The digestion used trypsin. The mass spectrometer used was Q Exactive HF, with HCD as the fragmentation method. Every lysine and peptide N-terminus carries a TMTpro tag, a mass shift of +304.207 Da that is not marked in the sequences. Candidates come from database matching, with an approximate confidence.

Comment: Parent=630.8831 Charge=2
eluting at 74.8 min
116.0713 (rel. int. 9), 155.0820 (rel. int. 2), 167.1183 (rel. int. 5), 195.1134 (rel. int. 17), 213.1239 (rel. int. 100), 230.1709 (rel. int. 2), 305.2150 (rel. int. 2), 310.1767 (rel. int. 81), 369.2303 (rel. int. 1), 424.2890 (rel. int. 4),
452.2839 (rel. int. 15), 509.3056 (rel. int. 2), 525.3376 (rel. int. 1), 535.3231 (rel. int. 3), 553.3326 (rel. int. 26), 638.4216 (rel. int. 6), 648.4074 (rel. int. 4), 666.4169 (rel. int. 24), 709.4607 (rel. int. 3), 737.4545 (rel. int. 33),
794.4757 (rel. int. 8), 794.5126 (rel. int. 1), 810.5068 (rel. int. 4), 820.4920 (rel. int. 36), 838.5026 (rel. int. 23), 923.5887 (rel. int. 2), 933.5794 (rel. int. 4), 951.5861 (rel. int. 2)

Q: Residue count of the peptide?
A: The peptide has 9 residues.

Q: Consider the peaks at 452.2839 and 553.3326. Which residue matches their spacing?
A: The residue matching the gap of 101.0487 is threonine (T), residue mass 101.0477.

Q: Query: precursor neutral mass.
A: Subtract 1.00728 from the m/z and multiply the result by 2: 1259.752 Da.

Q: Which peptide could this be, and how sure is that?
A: FTIATLPPP
Assignment confidence: high

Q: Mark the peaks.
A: 116.0713 [y_1] | 195.1134 [y_2-H2O] | 213.1239 [y_2] | 305.2150 [whole tag] | 310.1767 [y_3] | 424.2890 [a_1] | 452.2839 [b_1] | 525.3376 [a_2] | 535.3231 [b_2-H2O] | 553.3326 [b_2] | 638.4216 [a_3] | 648.4074 [b_3-H2O] | 666.4169 [b_3] | 709.4607 [a_4] | 737.4545 [b_4] | 810.5068 [a_5] | 820.4920 [b_5-H2O] | 838.5026 [b_5] | 923.5887 [a_6] | 933.5794 [b_6-H2O] | 951.5861 [b_6]

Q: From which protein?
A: Proteasome subunit beta type-6 (Psmb6, Q60692), residues 230 to 238.

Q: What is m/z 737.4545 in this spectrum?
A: The peak at m/z 737.4545 belongs to b_4, i.e. the first 4 residues (FTIA), charge 1+.

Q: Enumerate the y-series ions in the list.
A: y1, y2 and y3.

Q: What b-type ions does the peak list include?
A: b1, b2, b3, b4, b5 and b6.